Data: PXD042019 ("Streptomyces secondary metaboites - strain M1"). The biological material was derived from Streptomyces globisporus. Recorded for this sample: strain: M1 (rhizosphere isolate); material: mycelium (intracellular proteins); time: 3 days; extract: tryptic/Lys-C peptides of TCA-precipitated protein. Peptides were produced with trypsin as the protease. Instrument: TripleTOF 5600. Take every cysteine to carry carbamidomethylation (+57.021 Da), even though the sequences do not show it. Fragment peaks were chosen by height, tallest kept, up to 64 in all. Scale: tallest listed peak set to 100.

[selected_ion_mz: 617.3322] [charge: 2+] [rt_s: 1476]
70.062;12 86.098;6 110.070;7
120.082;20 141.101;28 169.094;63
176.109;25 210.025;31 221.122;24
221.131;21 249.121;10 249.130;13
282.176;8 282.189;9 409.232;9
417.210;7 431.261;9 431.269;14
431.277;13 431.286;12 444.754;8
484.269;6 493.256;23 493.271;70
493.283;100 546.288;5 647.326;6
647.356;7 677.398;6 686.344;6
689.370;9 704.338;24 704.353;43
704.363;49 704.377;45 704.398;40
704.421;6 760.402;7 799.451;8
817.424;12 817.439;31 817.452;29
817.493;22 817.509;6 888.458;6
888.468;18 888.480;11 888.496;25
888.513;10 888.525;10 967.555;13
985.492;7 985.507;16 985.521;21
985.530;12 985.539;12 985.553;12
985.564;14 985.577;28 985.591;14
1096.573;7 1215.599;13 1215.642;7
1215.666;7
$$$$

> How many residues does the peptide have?
Length: 12 residues.

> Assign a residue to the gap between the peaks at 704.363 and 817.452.
The match is leucine or isoleucine (L/I): gap 113.089, residue mass 113.084.

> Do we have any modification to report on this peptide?
None to report.

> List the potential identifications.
{"FTPAIGTDGRAK": "confident"}

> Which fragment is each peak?
y10++ (493.271), y7 (704.363), y8 (817.452), y9 (888.496), a2 (221.131), Imm-F (120.082), y4 (431.269), y10 (985.539), b2 (249.121), y8++ (409.232), y9++ (444.754), y8-H2O (799.451), y6 (647.356), b4 (417.210), Imm-L/I (86.098), y10-H2O++ (484.269)

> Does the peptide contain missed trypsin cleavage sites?
The count is 1, after R10.

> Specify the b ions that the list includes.
b2 and b4.